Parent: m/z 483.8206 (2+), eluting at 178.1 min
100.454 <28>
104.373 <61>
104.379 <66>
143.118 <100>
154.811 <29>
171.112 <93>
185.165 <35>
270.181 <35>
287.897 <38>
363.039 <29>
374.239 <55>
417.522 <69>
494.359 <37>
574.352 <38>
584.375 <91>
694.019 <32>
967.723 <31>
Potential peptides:
- GLVLPIGGIK (high, 90%)
Precursor mass error: -0.7 ppm
Matched intensity: 43%
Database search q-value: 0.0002
Protein match: Lon protease (lon_1, A0ABR4RBB9)
Taxon: Bordetella bronchiseptica
Order taken from the database: G1-L2, P5-I6, G7-K10
Matched peaks:
- 143.118: a2
- 171.112: b2
- 270.181: b3
- 374.239: y4
- 584.375: y6

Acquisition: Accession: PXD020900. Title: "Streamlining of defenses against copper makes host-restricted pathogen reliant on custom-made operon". Species sampled: Bordetella bronchiseptica. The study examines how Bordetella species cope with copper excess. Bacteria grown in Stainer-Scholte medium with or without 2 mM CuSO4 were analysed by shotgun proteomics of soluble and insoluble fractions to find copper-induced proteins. Conditions of this sample: material: cells; medium: Stainer-Scholte medium. Protein digestion was performed with trypsin. The instrument was Q Exactive.